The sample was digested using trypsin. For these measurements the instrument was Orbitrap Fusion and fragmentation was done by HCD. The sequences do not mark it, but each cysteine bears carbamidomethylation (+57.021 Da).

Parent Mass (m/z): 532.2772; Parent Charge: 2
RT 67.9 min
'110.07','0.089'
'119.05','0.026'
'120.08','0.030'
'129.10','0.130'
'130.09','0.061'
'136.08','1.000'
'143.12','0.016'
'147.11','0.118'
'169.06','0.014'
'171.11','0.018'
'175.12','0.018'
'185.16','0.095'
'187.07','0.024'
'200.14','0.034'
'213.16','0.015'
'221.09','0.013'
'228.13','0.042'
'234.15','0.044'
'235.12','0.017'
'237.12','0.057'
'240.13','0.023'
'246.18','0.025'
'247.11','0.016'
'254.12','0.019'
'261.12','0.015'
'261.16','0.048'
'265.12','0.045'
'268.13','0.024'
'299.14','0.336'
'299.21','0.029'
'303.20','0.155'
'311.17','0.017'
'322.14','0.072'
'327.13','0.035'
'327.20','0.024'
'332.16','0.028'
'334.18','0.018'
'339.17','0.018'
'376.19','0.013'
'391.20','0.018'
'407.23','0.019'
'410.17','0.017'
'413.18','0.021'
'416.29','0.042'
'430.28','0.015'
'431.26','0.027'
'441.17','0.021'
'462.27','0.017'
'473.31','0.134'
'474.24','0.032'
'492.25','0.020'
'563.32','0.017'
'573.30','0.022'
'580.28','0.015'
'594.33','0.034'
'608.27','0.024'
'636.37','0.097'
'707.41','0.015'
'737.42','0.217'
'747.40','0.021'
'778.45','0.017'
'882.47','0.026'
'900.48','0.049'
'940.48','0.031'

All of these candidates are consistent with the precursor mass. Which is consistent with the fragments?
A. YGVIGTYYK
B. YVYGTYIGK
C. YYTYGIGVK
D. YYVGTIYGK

Candidate C. b and y ions with a match: 3 for A, 2 for B, 9 for C and 4 for D.

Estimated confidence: secure, 99%
Fragment matches: 129.10 y1-H2O; 130.09 y1-NH3; 136.08 Y immonium; 143.12 internal GI-CO; 147.11 y1; 171.11 internal GI; 221.09 internal YG; 228.13 internal GIG; 237.12 internal YT-CO; 246.18 y2; 247.11 internal YT-H2O; 265.12 internal YT; 299.14 a2; 303.20 y3; 322.14 internal TYG; 327.13 b2; 327.20 internal GIGV; 334.18 internal YGI; 391.20 internal YGIG; 410.17 b3-H2O; 416.29 y4; 473.31 y5; 636.37 y6; 737.42 y7; 882.47 y8-H2O; 900.48 y8
Looks chimeric with: EGVALYGINK/2 at m/z 532.29, with 187.07 b2; 261.16 y2; 431.26 y4; 594.33 y5; 707.41 y6; 778.45 y7